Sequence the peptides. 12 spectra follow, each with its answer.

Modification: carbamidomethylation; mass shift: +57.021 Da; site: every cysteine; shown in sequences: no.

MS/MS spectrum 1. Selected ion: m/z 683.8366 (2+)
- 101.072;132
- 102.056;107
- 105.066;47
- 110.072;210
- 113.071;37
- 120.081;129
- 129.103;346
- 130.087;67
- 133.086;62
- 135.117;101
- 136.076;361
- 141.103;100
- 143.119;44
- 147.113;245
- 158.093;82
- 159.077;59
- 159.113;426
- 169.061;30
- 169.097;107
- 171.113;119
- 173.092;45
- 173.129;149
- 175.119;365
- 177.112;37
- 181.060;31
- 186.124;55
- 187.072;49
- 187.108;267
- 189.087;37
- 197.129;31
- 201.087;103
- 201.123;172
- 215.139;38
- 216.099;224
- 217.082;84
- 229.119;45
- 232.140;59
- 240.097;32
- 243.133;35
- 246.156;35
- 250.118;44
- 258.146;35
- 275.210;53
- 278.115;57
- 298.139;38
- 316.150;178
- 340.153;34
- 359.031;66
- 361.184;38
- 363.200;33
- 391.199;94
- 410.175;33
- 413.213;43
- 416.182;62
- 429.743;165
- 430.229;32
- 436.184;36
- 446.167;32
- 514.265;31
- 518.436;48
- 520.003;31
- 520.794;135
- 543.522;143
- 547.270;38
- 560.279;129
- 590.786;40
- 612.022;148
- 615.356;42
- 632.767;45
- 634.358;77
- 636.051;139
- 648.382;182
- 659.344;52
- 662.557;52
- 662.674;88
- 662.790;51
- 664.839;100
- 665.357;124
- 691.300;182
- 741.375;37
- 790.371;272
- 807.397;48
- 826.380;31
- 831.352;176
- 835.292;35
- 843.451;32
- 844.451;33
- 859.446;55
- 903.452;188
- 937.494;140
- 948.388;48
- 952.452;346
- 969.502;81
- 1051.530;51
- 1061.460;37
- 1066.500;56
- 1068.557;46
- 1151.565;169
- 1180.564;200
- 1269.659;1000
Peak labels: imm(E) 102.056 | imm(F) 120.081 | y1-H2O 129.103 | y1-NH3 130.087 | y1 147.113 | a2 159.113 | b2-H2O 169.097 | b2 187.108 | y2 275.210 | b3-H2O 298.139 | b3 316.150 | internal-FDK 391.199 | y10^2 590.786 | y5 634.358 | y8 952.452 | y9 1051.530 | y10 1180.564
Putative peptide: SVEVSCAPFDKK
Assignment confidence: confident
Monoisotopic mass: 1365.6599 Da
Bond coverage: 6 of 11
Precursor neutral mass: 1365.659 Da

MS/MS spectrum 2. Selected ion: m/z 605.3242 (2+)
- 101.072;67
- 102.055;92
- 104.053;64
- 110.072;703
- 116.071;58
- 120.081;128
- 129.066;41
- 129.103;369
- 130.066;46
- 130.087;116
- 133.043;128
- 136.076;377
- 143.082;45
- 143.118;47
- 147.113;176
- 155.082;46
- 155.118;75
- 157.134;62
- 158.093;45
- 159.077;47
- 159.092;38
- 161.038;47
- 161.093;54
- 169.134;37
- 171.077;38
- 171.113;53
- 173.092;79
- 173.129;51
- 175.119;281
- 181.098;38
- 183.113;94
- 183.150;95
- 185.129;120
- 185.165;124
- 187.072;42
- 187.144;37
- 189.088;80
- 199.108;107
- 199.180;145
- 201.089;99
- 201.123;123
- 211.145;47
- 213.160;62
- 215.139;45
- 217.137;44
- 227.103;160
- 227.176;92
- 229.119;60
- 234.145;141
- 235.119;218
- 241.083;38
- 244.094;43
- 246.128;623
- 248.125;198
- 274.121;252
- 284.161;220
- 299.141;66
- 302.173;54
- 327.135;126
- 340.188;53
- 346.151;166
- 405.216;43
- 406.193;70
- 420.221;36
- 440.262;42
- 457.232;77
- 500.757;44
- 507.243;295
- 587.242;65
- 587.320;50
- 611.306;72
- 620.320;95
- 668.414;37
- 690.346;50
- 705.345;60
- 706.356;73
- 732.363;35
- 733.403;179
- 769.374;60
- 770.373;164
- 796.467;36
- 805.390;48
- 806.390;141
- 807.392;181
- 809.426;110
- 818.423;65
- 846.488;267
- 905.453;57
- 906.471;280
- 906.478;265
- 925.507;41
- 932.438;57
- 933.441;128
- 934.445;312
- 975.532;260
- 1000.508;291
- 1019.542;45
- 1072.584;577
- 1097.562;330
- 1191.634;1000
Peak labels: imm(E) 102.055 | imm(H) 110.072 | imm(C(cam)) 133.043 | y1-NH3 158.093 | y1 175.119 | b2 235.119 | internal-PEI 340.188 | b3-H2O 346.151 | y5 620.320 | y6 733.403 | y7 846.488 | y8 975.532 | y9 1072.584
Putative peptide: HPEIICATLR
Assignment confidence: confident
Monoisotopic mass: 1208.6336 Da
Bond coverage: 6 of 9
Precursor neutral mass: 1208.634 Da

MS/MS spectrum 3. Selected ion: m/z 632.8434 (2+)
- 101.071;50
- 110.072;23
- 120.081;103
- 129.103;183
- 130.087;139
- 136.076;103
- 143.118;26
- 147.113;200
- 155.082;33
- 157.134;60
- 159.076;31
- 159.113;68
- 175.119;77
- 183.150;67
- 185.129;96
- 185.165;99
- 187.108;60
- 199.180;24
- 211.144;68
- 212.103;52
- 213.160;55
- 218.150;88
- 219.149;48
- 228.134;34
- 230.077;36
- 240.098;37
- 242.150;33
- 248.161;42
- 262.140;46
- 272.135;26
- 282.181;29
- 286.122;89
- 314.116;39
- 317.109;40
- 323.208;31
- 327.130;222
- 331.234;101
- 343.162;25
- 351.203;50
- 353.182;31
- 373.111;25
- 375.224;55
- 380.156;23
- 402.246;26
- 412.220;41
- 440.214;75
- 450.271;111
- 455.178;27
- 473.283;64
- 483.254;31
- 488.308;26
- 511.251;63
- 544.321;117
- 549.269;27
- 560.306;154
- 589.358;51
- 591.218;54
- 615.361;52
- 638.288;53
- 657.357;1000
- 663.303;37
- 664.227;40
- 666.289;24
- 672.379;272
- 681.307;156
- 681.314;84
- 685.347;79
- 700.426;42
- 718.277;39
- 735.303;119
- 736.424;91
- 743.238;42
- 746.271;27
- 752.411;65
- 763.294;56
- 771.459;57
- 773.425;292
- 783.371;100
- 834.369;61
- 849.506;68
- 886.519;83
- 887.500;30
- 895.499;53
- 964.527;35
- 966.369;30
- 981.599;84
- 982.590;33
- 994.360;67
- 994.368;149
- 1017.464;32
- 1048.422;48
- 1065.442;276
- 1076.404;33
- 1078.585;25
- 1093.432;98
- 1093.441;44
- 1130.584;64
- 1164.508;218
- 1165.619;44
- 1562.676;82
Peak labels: imm(F) 120.081 | y1-H2O 129.103 | y1-NH3 130.087 | y1 147.113 | a2 159.113 | b2 187.108 | y2 262.140 | y3 375.224 | y4 488.308 | b5-H2O 511.251 | y5 589.358 | y6 736.424 | y7 849.506 | y8 964.527 | y9 1078.585 | y10 1165.619
Putative peptide: VSNDLFTILDK
Assignment confidence: fairly confident
Monoisotopic mass: 1263.6711 Da
Bond coverage: 10 of 10
Precursor neutral mass: 1263.672 Da

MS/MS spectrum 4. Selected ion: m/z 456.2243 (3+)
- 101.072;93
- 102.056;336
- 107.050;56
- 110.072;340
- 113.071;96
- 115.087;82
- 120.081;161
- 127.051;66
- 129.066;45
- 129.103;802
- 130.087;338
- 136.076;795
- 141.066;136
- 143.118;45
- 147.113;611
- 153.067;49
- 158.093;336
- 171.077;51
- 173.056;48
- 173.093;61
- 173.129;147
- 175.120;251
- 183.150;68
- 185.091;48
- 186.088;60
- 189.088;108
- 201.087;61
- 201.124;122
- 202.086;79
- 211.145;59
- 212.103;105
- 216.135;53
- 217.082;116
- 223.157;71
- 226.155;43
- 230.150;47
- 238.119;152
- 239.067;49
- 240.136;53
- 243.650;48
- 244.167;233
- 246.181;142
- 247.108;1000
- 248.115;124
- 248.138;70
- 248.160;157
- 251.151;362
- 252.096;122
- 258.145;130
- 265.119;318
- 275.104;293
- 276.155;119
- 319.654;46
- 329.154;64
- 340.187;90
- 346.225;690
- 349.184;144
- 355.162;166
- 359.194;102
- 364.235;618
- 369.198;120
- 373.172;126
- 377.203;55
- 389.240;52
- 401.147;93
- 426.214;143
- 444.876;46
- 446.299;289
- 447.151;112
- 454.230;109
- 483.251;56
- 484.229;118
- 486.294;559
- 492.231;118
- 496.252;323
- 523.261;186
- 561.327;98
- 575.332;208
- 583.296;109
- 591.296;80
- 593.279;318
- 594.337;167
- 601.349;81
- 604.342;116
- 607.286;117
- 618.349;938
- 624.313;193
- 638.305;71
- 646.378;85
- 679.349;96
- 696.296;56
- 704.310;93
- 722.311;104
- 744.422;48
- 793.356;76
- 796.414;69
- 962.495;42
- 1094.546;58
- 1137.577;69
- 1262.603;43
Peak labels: imm(E) 102.056 | imm(H) 110.072 | y1-H2O 129.103 | y1-NH3 130.087 | y1 147.113 | a2 158.093 | b2 186.088 | y4^2 243.650 | y2-H2O 258.145 | y2 276.155 | y3 389.240 | y4 486.294 | y10^2 591.296 | y8-H2O 962.495 | y9 1094.546
Putative peptide: NASNEDHIPLEK
Assignment confidence: confident
Monoisotopic mass: 1365.6525 Da
Bond coverage: 6 of 11
Precursor neutral mass: 1365.651 Da

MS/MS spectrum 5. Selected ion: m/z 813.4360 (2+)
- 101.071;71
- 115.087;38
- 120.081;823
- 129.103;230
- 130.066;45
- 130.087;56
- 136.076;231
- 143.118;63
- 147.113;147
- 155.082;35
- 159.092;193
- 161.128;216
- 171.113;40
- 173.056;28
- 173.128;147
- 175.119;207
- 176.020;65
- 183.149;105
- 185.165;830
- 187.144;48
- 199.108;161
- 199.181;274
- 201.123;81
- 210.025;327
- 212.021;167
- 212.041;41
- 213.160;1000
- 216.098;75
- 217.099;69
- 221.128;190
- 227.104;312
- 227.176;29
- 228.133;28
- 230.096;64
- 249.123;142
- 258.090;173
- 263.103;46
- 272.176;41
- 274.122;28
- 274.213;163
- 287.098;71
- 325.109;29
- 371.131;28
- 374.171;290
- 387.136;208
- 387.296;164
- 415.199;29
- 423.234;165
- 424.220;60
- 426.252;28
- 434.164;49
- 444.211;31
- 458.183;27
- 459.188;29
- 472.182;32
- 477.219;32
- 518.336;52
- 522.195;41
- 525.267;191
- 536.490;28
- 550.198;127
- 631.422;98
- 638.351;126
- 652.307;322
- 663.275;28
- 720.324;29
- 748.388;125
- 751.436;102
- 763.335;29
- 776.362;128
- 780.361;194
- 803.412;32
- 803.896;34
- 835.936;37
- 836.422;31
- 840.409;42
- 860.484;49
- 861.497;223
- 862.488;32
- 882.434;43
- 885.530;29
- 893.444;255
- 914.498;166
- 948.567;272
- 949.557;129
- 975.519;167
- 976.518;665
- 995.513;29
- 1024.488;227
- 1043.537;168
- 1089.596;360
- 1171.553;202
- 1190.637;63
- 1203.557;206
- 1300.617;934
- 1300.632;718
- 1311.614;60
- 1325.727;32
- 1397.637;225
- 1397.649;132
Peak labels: y1-H2O 129.103 | y1-NH3 130.087 | imm(Y) 136.076 | y1 147.113 | a2 185.165 | b2 213.160 | internal-PCE 387.136 | y3 424.220 | y4 525.267 | internal-PCEY 550.198 | y5 638.351 | y6 751.436 | internal-PCEYLL 776.362 | y7 914.498 | y8 1043.537 | y10 1300.617
Putative peptide: VILPCEYLLTNYK
Assignment confidence: confident
Monoisotopic mass: 1624.8535 Da
Bond coverage: 9 of 12
Precursor neutral mass: 1624.857 Da

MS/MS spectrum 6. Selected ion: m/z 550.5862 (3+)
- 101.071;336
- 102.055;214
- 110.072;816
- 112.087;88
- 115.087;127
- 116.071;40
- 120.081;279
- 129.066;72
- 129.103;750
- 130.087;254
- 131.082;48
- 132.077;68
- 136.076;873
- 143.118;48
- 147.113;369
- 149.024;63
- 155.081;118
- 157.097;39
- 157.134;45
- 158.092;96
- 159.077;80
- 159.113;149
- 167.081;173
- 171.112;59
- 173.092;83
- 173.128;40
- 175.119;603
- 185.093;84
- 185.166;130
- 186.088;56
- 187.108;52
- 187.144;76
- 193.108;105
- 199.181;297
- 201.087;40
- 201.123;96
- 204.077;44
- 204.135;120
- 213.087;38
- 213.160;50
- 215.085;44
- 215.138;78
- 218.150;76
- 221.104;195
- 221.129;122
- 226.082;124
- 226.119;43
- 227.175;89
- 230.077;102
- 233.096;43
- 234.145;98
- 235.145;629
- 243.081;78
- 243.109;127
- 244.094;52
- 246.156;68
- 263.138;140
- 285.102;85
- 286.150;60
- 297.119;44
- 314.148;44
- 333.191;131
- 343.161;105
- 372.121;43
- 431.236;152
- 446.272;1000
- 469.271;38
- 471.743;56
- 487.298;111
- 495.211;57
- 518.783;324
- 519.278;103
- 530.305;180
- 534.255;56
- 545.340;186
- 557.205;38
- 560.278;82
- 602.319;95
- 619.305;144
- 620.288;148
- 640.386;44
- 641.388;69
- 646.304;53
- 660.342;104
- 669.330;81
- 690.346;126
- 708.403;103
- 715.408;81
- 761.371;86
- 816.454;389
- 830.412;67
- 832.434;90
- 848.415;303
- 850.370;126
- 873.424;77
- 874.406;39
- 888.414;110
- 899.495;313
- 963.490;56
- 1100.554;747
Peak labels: imm(Q) 101.071 | a1 102.055 | y1-H2O 129.103 | y1-NH3 130.087 | y1 147.113 | y2-NH3 201.123 | y2 218.150 | a2 233.096 | b2-H2O 243.081 | b3-H2O 372.121 | b5-H2O 557.205 | y6 619.305 | y7 690.346 | y8 761.371 | y9-H2O 830.412 | y9 848.415
Putative peptide: EMEANQVSAAGDQTAK
Assignment confidence: fairly confident
Monoisotopic mass: 1648.7363 Da
Bond coverage: 6 of 15
Precursor neutral mass: 1648.737 Da

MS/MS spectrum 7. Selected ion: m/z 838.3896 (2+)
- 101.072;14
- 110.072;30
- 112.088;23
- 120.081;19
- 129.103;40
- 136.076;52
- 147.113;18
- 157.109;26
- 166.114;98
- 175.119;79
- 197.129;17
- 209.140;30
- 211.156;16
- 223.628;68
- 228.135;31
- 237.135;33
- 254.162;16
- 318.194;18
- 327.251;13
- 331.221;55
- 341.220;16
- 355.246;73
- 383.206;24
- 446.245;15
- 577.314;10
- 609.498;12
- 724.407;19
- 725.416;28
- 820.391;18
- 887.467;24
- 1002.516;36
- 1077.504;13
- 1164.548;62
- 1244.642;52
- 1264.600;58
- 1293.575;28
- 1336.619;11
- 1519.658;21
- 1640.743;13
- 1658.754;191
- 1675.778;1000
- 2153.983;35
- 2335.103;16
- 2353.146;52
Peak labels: imm(R-NH3) 112.088 | imm(F) 120.081 | imm(Y) 136.076 | y1-H2O 157.109 | y1 175.119 | b2-NH3 237.135 | b2 254.162 | b3 383.206 | y10 1293.575 | y12 1519.658 | precursor 1675.778
Putative peptide: RPEPYIMFYGSCR
Assignment confidence: fairly confident
Monoisotopic mass: 1674.7647 Da
Bond coverage: 4 of 12
Precursor neutral mass: 1674.765 Da

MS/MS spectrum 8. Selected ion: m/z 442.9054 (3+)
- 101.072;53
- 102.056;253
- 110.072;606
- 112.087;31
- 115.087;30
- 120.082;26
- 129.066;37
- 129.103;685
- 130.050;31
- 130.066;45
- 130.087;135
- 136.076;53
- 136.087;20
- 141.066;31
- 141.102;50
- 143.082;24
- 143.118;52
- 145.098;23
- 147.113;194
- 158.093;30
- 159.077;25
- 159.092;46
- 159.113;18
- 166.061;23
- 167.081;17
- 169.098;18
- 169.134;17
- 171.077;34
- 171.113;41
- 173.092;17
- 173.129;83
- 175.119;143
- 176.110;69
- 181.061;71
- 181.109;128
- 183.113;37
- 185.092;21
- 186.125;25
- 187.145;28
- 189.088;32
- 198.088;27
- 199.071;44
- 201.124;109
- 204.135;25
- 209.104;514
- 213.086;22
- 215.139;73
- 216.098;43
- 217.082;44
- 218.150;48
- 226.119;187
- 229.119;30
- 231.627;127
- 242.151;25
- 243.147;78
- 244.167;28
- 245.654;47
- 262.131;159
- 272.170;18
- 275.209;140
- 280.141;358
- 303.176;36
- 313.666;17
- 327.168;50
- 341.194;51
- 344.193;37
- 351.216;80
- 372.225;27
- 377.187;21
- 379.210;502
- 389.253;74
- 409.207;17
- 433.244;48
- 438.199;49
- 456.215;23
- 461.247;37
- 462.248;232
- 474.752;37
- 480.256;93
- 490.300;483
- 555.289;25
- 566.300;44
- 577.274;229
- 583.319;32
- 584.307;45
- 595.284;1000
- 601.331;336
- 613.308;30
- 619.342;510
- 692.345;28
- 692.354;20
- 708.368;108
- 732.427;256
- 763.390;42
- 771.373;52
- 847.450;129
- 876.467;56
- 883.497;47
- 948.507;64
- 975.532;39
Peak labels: imm(E) 102.056 | imm(H) 110.072 | internal-AA-CO 115.087 | y1-H2O 129.103 | y1-NH3 130.087 | internal-AA 143.082 | internal-AV-CO 143.118 | y1 147.113 | internal-AV 171.113 | internal-VT-CO 173.129 | a2 181.109 | internal-VT-H2O 183.113 | internal-TD-CO 189.088 | internal-TN-H2O 198.088 | internal-TD-H2O 199.071 | internal-VT 201.124 | b2 209.104 | internal-TN 216.098 | internal-TD 217.082 | internal-DL 229.119 | b5-H2O^2 231.627 | internal-AAV 242.151 | internal-NK 243.147 | y4^2 245.654 | b3-H2O 262.131 | y2 275.209 | b3 280.141 | internal-TNK 344.193 | a4 351.216 | y3-NH3 372.225 | b4 379.210 | y3 389.253 | b5-H2O 462.248 | y8^2 474.752 | b5 480.256 | y4 490.300 | b6-H2O 577.274 | b6 595.284 | y5-H2O 601.331 | y5 619.342 | b7 708.368 | y6 732.427 | y7 847.450 | y8 948.507
Putative peptide: HAAVTDLETNKK
Assignment confidence: confident
Monoisotopic mass: 1325.6939 Da
Bond coverage: 10 of 11
Precursor neutral mass: 1325.694 Da

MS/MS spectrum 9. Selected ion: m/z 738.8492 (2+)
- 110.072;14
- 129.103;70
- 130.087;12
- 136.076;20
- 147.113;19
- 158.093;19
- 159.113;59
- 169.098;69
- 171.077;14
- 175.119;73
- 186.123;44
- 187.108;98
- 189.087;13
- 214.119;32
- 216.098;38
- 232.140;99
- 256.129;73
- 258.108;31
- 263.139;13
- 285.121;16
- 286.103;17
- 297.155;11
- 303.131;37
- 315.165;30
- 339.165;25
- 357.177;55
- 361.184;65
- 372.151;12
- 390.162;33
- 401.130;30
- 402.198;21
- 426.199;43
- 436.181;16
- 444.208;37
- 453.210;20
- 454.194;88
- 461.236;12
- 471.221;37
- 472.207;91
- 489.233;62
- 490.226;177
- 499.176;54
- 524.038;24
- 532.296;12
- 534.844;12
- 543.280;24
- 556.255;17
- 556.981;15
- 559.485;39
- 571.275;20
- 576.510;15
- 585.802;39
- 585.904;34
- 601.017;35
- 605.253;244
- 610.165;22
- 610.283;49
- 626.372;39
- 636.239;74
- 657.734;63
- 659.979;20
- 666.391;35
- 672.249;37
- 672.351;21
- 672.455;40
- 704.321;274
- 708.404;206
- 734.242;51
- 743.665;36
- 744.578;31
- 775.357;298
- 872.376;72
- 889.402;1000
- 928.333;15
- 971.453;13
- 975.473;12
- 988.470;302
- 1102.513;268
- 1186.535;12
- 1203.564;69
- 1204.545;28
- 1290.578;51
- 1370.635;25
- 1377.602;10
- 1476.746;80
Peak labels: y1-NH3 158.093 | a2 159.113 | b2-H2O 169.098 | internal-ST-H2O 171.077 | y1 175.119 | internal-NV-CO 186.123 | b2 187.108 | internal-ST 189.087 | internal-NV 214.119 | internal-TN 216.098 | y2 232.140 | b3-H2O 256.129 | internal-STN-H2O 285.121 | internal-TNV-H2O 297.155 | internal-STN 303.131 | internal-TNV 315.165 | b4-H2O 357.177 | y3 361.184 | internal-SSTN 390.162 | internal-STNV 402.198 | a5 461.236 | b5-H2O 471.221 | b5-NH3 472.207 | b5 489.233 | y4 490.226 | b6-NH3 571.275 | y5 605.253 | y6 704.321 | y7 775.357 | y8-NH3 872.376 | y8 889.402 | y9-NH3 971.453 | y9 988.470 | y10 1102.513 | y11-NH3 1186.535 | y11 1203.564
Putative peptide: VSSTNVNAVDEEGR
Assignment confidence: confident
Monoisotopic mass: 1475.6852 Da
Bond coverage: 12 of 13
Precursor neutral mass: 1475.684 Da

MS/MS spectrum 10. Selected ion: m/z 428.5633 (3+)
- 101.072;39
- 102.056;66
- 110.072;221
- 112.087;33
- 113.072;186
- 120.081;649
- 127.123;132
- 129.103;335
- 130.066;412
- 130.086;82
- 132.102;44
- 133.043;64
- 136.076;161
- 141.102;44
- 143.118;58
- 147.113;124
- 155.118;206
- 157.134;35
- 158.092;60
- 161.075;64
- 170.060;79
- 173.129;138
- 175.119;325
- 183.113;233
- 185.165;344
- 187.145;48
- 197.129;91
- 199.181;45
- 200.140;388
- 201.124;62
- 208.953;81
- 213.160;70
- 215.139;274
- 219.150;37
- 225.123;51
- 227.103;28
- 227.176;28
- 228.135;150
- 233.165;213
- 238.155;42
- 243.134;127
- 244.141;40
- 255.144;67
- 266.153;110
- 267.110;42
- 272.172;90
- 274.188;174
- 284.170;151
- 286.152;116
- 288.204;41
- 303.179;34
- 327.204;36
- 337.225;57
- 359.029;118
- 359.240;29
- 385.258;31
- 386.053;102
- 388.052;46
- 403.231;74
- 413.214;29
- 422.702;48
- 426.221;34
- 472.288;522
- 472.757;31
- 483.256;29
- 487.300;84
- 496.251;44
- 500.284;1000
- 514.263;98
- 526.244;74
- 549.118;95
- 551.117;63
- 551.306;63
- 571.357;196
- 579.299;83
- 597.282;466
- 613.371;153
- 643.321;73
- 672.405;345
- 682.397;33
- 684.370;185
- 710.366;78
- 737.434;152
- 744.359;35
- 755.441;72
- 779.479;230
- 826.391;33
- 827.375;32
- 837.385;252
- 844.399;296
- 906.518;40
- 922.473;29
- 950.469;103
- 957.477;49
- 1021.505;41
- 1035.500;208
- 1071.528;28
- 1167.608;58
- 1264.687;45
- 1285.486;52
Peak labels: imm(E) 102.056 | imm(H) 110.072 | y1-H2O 129.103 | y1-NH3 130.086 | imm(C(cam)) 133.043 | y1 147.113 | a2 185.165 | b2 213.160 | y2 284.170 | b3 327.204 | y3 413.214 | y7^2 422.702 | y4-H2O 496.251 | y4 514.263 | y6 684.370 | y7-H2O 826.391 | y7-NH3 827.375 | y7 844.399 | y8 957.477 | y9 1071.528
Putative peptide: VINICGLTEHK
Assignment confidence: fairly confident
Monoisotopic mass: 1282.6704 Da
Bond coverage: 8 of 10
Precursor neutral mass: 1282.668 Da

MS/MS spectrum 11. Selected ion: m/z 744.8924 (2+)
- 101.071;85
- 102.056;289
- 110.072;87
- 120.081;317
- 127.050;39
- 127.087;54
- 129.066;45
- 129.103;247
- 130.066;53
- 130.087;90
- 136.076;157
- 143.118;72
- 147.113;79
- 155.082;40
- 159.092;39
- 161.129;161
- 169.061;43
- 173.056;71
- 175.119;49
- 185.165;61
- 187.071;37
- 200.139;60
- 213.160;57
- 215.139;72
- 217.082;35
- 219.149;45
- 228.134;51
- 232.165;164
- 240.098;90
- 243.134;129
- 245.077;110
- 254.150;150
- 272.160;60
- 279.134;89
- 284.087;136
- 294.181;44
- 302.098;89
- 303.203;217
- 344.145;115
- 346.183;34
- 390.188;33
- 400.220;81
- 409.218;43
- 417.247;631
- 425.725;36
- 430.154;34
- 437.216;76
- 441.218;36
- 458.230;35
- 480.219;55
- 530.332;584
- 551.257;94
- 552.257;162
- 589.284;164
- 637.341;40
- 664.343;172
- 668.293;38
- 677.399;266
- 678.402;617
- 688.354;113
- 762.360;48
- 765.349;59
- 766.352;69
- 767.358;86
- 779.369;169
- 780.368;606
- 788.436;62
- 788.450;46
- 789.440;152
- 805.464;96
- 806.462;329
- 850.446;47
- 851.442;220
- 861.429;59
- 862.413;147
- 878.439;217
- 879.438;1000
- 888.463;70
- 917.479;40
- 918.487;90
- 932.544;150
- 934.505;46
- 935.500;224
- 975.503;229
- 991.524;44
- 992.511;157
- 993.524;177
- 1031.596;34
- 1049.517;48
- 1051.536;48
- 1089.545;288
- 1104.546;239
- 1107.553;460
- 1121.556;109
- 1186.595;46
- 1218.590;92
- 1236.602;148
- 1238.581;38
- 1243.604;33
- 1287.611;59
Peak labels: imm(E) 102.056 | imm(W) 159.092 | y1 175.119 | b3-H2O 254.150 | b3 272.160 | y3 346.183 | y5 589.284 | b7 688.354 | y8 888.463 | y9 975.503 | y10 1104.546
Putative peptide: GTLIESSIVGWNGR
Assignment confidence: fairly confident
Monoisotopic mass: 1487.7732 Da
Bond coverage: 8 of 13
Precursor neutral mass: 1487.770 Da

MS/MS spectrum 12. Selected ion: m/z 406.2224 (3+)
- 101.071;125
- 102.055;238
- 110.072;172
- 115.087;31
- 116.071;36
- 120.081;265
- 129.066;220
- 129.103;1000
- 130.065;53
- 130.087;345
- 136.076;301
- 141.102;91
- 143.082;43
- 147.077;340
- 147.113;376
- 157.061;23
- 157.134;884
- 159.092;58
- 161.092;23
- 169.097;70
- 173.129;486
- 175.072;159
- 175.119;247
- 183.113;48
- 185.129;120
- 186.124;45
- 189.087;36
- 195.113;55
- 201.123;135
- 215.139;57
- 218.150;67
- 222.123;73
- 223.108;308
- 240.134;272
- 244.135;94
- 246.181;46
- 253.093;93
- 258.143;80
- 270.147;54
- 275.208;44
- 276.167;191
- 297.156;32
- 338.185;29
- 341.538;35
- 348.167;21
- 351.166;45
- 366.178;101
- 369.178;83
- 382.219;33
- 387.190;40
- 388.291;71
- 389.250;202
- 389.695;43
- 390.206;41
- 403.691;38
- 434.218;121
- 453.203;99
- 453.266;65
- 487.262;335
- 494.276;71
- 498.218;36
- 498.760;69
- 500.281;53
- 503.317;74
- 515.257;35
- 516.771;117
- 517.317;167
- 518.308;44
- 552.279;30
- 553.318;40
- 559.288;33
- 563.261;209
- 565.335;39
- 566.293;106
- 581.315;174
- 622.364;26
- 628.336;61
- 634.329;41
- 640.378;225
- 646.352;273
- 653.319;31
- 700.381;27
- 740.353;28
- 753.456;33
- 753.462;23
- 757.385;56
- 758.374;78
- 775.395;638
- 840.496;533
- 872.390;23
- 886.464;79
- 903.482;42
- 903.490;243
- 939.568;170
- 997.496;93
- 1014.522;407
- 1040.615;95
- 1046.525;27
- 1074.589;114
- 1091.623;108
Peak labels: imm(Q) 101.071 | imm(E) 102.055 | a2 157.134 | y1 175.119 | b2 185.129 | y3-H2O^2 186.124 | y2 276.167 | internal-EKE-H2O 369.178 | internal-EKE 387.190 | y3 389.250 | y4-NH3 500.281 | y8^2 516.771 | y5-H2O 628.336 | y5 646.352 | y6-H2O 757.385 | y6-NH3 758.374 | y6 775.395 | y7-NH3 886.464 | y7 903.490 | y8-H2O 1014.522
Putative peptide: AIEKEEQLTR
Assignment confidence: confident
Monoisotopic mass: 1215.6459 Da
Bond coverage: 7 of 9
Precursor neutral mass: 1215.645 Da

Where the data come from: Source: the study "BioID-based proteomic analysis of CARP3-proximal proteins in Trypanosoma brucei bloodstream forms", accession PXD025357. Derived from Trypanosoma brucei. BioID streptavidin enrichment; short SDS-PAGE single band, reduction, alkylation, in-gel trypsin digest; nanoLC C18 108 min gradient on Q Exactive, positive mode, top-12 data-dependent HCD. Peptides were generated by digestion with trypsin. Acquisition instrument: Q Exactive. Fragments with a clear isotope pattern were recalculated as singly charged ions.